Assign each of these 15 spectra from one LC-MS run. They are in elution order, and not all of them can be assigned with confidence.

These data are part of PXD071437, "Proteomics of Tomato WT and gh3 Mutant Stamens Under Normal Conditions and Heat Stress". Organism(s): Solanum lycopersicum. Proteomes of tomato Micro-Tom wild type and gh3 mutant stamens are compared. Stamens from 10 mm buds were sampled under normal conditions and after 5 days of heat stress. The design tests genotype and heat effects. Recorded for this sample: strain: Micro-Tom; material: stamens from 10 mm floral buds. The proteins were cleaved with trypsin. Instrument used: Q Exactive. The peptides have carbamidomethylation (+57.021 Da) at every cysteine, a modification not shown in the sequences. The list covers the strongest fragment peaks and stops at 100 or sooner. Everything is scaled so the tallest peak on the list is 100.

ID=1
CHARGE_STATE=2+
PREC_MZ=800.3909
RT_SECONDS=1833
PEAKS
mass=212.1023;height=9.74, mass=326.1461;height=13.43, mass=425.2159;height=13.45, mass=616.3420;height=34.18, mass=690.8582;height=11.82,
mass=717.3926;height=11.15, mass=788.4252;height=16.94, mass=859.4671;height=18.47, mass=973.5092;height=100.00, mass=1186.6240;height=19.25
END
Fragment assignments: -
Best hit: not identified

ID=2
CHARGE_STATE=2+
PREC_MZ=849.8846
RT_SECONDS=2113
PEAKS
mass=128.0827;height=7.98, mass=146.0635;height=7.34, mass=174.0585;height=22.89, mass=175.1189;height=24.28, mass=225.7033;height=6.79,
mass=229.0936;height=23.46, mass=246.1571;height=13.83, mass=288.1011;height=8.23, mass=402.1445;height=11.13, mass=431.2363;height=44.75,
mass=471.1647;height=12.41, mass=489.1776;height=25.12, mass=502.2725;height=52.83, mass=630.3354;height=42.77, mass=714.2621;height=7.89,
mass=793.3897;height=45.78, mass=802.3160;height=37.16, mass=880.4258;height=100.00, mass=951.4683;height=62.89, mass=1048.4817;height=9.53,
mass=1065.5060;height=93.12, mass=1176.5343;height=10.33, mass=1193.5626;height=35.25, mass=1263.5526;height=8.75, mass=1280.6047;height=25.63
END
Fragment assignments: -
Best hit: unknown

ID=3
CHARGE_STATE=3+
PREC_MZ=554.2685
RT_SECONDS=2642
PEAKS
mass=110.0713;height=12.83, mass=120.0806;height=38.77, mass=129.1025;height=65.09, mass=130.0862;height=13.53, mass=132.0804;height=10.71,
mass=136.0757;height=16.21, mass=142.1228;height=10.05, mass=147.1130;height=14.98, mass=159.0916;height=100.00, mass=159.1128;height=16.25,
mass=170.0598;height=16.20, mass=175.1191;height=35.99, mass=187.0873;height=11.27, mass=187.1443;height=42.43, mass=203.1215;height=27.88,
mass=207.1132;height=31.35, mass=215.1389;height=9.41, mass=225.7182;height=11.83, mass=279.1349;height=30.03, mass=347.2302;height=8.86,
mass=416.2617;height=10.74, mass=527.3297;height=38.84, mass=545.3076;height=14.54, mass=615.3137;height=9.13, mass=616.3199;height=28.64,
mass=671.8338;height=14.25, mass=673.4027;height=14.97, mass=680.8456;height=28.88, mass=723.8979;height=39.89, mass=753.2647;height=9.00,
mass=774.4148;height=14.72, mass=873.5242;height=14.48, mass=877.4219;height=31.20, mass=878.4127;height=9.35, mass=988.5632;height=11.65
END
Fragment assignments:
mz,ion
175.1191,y1
416.2617,y4
545.3076,y5
673.4027,y6
873.5242,y8
616.3199,y11²⁺
680.8456,y12²⁺
671.8338,y12-H2O²⁺
159.0916,immonium W
Best hit: GGWENDETVKEAAVR
Confidence in the match: 99%

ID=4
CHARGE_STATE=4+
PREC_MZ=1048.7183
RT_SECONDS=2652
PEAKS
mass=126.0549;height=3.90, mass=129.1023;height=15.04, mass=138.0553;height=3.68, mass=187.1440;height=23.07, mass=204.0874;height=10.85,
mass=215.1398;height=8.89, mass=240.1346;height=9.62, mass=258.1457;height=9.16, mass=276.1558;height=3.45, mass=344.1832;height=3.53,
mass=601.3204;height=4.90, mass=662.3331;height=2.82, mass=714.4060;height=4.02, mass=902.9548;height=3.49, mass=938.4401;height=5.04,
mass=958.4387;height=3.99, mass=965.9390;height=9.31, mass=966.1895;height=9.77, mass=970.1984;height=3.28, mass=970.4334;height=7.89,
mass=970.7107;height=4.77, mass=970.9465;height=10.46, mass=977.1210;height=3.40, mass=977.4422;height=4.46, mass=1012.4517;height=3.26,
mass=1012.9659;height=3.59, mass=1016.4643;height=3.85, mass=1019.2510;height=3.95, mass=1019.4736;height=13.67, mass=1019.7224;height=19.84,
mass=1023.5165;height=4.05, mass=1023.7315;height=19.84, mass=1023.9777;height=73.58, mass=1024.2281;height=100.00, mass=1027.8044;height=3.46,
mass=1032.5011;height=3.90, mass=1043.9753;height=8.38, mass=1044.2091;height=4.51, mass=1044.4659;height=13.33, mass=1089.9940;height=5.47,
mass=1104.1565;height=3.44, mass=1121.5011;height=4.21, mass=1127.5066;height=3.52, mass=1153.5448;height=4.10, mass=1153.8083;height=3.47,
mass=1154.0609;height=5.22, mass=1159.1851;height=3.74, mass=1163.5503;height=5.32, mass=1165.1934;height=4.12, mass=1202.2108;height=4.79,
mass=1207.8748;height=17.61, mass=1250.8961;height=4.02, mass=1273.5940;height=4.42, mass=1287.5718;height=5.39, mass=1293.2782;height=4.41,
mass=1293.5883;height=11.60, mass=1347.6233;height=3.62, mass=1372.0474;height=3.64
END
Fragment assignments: -
Best hit: no confident match

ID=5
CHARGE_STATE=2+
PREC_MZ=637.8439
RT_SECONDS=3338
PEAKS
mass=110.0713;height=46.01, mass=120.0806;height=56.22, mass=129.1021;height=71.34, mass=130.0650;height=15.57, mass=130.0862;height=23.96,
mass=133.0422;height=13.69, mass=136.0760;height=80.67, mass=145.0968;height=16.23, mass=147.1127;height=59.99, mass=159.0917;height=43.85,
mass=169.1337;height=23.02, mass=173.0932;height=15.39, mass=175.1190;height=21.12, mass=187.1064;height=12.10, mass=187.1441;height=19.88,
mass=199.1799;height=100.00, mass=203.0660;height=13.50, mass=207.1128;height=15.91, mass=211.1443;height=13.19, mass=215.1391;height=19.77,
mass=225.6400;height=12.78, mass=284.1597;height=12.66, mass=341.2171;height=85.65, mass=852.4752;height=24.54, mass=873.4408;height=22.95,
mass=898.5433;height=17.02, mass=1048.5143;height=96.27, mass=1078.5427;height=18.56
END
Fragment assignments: -
Best hit: no reliable match

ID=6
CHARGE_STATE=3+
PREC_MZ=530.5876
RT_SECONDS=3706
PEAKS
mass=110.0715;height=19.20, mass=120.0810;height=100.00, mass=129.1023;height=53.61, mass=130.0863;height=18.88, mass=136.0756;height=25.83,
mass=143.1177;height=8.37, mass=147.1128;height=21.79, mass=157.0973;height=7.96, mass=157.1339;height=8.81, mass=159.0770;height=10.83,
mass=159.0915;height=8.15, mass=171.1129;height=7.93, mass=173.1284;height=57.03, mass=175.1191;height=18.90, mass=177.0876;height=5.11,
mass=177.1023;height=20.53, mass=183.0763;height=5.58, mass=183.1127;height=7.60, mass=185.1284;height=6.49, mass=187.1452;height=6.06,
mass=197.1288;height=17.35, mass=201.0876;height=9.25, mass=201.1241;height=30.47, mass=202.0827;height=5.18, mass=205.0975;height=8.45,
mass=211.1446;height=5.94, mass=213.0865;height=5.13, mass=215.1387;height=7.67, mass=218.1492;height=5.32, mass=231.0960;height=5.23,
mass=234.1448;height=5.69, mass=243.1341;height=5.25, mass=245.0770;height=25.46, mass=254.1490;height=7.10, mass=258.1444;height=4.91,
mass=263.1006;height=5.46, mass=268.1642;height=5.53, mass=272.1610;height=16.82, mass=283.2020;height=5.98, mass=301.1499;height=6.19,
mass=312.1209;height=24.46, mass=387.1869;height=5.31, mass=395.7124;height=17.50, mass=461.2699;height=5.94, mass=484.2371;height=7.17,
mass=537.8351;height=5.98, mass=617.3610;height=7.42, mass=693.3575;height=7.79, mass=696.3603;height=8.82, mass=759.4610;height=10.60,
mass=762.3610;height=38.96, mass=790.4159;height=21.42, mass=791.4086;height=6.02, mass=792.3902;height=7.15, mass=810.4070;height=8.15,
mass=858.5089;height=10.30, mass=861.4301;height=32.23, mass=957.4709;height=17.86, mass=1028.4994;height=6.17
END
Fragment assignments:
mz,ion
147.1128,y1
696.3603,y5
810.4070,y6
957.4709,y7
1028.4994,y8
171.1129,b2
129.1023,y1-H2O
130.0863,y1-NH3
258.1444,y2-H2O
387.1869,y3-H2O
792.3902,y6-H2O
762.3610,b7-H2O
143.1177,a2
120.0810,immonium F
136.0756,immonium Y
Best hit: LGFDEAFNYKEEK
Confidence in the match: 98%

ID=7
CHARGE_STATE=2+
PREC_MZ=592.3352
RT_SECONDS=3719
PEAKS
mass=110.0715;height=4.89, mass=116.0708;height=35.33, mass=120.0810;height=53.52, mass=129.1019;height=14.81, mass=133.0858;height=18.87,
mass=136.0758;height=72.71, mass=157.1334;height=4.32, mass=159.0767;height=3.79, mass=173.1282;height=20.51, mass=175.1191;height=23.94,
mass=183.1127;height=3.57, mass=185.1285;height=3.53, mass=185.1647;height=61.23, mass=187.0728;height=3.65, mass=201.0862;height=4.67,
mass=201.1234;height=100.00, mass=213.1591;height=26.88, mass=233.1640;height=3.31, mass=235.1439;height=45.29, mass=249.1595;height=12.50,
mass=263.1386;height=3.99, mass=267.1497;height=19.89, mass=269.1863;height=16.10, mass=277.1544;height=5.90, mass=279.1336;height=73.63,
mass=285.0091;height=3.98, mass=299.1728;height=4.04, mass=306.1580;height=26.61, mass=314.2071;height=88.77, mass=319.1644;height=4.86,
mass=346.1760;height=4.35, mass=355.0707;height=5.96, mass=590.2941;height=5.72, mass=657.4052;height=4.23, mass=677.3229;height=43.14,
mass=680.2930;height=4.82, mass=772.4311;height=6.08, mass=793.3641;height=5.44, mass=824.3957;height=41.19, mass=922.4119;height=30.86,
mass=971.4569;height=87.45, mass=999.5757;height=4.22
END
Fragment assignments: -
Best hit: none found

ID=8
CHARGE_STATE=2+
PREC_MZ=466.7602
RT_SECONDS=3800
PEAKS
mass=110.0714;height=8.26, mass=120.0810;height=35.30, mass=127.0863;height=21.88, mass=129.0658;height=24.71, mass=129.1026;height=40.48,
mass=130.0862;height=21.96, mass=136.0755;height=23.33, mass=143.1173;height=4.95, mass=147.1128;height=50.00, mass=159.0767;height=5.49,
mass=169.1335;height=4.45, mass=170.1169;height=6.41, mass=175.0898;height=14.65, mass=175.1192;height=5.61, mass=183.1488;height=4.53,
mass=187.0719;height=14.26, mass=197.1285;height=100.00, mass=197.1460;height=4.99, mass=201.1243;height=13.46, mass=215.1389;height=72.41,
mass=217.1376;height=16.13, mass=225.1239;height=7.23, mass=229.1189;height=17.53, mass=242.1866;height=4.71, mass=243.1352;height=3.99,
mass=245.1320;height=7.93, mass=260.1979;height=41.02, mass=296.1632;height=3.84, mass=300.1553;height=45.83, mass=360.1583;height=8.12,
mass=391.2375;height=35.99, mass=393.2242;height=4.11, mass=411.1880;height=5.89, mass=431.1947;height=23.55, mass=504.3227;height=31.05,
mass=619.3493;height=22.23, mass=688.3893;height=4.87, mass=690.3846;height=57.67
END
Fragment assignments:
mz,ion
147.1128,y1
260.1979,y2
391.2375,y3
504.3227,y4
619.3493,y5
690.3846,y6
243.1352,b2
129.1026,y1-H2O
130.0862,y1-NH3
242.1866,y2-H2O
225.1239,b2-H2O
296.1632,b3-H2O
411.1880,b4-H2O
215.1389,a2
159.0767,internal AD-CO
187.0719,internal AD
201.1243,internal DI-CO
217.1376,internal IM-CO
229.1189,internal DI
245.1320,internal IM
300.1553,internal IAD
360.1583,internal DIM
431.1947,internal ADIM
Best hit: EIADIMLK
Confidence in the match: 90%

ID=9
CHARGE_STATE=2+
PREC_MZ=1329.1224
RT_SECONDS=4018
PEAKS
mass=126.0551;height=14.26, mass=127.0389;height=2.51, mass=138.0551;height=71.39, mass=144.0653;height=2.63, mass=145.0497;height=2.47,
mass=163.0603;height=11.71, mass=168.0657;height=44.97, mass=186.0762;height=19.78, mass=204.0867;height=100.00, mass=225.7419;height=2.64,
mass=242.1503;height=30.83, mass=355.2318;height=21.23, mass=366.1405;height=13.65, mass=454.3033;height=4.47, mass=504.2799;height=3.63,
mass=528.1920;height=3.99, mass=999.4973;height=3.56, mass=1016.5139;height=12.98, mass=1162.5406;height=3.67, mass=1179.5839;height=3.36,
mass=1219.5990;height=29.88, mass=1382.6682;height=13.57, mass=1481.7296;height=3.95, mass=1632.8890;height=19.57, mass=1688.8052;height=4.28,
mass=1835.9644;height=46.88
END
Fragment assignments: -
Best hit: none found

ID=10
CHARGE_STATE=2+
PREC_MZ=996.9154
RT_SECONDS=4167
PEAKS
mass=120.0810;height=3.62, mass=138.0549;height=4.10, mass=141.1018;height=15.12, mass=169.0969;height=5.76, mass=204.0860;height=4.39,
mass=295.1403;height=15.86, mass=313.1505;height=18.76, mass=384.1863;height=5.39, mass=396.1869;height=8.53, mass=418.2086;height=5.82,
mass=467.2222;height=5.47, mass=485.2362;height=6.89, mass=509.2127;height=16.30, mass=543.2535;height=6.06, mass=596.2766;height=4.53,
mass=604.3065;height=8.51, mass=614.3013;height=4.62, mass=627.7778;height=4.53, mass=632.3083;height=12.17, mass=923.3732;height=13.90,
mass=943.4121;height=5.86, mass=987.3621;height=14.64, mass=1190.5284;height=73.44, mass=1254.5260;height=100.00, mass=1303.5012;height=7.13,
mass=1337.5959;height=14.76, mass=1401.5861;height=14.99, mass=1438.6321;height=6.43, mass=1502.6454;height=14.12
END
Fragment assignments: -
Best hit: not identified

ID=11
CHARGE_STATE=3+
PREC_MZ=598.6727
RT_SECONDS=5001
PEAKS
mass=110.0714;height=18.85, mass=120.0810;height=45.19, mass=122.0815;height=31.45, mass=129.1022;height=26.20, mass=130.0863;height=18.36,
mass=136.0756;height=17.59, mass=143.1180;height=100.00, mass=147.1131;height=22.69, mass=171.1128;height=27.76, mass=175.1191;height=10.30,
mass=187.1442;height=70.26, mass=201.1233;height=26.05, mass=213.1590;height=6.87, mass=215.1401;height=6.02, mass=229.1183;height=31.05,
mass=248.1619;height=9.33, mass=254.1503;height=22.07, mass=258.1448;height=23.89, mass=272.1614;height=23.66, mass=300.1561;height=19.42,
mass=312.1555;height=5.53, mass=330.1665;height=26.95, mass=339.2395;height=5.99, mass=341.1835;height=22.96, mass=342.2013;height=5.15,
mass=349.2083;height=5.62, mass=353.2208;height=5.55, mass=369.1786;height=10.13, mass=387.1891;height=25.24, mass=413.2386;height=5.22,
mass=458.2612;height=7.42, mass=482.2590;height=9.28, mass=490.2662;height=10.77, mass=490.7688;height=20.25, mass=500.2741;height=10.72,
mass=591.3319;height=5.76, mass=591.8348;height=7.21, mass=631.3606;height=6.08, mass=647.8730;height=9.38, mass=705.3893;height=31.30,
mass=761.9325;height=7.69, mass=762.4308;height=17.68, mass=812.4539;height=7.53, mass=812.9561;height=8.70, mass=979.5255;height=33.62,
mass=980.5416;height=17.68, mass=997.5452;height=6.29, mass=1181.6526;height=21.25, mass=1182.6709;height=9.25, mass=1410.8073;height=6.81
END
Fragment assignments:
mz,ion
147.1131,y1
248.1619,y2
1181.6526,y10
591.3319,y10²⁺
705.3893,y12²⁺
761.9325,y13²⁺
215.1401,b2
272.1614,b3
129.1022,y1-H2O
130.0863,y1-NH3
254.1503,b3-H2O
187.1442,a2
342.2013,internal LID
136.0756,immonium Y
591.8348,y10²⁺ iso1
Best hit: ITGLIDEYNASIKKTK
Confidence in the match: 85%
Competing matches: another sequence or form (confidence 15%)

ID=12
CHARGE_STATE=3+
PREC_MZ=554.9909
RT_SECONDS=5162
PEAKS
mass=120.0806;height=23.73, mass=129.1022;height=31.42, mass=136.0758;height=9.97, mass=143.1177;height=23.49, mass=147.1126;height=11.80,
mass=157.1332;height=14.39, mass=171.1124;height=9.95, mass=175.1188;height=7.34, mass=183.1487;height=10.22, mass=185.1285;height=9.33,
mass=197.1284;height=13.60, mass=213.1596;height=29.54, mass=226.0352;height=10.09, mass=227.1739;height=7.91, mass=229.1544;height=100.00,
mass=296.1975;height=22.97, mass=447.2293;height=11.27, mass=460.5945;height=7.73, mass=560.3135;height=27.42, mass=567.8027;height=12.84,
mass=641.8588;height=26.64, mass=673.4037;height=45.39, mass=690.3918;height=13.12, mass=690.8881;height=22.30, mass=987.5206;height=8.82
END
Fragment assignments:
mz,ion
147.1126,y1
987.5206,y8
641.8588,y11²⁺
690.3918,y12²⁺
460.5945,y12³⁺
171.1124,b2
129.1022,y1-H2O
229.1544,y2-NH3
143.1177,a2
197.1284,internal PV
227.1739,internal LL
296.1975,internal PVV
120.0806,immonium F
Best hit: GLLPPVVFSHELQVK
Confidence in the match: 90%

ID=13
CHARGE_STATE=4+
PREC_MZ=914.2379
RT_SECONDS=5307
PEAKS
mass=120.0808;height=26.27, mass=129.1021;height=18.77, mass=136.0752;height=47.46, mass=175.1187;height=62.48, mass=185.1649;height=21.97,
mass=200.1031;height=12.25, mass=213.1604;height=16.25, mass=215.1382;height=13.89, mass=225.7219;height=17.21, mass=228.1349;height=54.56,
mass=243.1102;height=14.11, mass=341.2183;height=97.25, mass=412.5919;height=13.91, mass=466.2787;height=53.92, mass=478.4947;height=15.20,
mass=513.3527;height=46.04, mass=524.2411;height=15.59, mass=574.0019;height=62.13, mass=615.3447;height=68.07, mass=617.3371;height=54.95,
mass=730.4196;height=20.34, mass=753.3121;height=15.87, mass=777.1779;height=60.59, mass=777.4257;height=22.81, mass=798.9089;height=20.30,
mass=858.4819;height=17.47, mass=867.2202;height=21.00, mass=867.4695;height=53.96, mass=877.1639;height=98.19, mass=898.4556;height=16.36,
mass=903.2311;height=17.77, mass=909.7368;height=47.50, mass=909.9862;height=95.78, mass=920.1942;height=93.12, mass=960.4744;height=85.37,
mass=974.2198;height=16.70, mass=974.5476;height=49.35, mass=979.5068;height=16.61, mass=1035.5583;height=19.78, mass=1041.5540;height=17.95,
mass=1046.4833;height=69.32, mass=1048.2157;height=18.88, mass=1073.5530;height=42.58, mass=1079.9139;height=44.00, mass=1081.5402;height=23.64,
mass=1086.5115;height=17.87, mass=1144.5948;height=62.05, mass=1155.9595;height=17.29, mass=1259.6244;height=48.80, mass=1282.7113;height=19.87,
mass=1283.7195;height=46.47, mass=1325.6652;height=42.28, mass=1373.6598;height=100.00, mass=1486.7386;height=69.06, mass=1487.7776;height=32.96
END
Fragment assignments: -
Best hit: no confident match

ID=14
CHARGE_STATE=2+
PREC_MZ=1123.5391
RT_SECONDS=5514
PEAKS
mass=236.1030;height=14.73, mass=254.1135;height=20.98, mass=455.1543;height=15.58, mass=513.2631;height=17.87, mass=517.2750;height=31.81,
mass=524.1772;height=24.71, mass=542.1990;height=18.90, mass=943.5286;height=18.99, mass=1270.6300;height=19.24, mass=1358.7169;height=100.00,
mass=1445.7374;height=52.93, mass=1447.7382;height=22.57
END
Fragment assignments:
mz,ion
517.2750,y4
1358.7169,y11
1445.7374,y12
455.1543,b4-H2O
542.1990,b5-H2O
513.2631,internal PSSLQ
Best hit: [Acetyl]-MDPSSLQSPELQNFLNQQK
Confidence in the match: 60%
Competing matches: another sequence or form (confidence 40%)

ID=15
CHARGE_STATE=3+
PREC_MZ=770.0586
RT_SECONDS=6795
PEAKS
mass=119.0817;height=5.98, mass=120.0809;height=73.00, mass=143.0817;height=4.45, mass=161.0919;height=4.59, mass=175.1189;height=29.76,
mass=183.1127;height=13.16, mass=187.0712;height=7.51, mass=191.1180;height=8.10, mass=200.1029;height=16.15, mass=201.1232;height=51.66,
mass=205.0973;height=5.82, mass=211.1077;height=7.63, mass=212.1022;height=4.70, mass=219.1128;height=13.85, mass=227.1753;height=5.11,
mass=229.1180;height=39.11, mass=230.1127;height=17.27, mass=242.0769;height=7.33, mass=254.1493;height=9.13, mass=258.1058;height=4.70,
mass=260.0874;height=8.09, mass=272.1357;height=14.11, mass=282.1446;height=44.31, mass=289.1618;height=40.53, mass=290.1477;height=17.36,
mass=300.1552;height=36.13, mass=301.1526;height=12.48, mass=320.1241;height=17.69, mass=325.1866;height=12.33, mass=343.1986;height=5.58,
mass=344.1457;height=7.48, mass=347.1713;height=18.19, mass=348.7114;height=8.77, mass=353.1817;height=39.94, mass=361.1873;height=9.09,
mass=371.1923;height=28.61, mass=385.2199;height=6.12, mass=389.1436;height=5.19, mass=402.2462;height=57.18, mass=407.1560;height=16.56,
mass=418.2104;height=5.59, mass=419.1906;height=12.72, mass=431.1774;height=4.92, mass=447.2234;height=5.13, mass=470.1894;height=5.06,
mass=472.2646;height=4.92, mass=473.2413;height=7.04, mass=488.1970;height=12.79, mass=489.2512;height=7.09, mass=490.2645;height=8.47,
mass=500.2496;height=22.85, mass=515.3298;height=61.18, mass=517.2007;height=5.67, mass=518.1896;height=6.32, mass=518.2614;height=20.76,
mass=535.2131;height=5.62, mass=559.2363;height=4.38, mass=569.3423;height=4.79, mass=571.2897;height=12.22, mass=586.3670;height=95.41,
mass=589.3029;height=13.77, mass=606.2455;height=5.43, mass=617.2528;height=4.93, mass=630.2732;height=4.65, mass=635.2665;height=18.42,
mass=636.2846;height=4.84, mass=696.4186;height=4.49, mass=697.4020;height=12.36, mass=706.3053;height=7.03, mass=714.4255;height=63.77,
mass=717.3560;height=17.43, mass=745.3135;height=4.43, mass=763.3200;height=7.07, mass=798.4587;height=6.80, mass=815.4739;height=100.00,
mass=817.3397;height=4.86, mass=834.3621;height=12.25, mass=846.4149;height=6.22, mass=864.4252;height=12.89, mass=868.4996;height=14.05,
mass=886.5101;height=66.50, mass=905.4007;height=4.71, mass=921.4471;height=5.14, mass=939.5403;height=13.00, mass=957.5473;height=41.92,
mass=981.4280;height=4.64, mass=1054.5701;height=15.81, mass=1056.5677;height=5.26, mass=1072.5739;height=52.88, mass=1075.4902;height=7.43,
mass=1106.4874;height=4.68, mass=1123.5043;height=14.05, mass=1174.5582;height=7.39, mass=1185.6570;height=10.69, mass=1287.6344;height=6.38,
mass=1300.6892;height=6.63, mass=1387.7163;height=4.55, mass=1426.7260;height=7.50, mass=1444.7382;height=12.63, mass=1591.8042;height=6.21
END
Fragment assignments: -
Best hit: unknown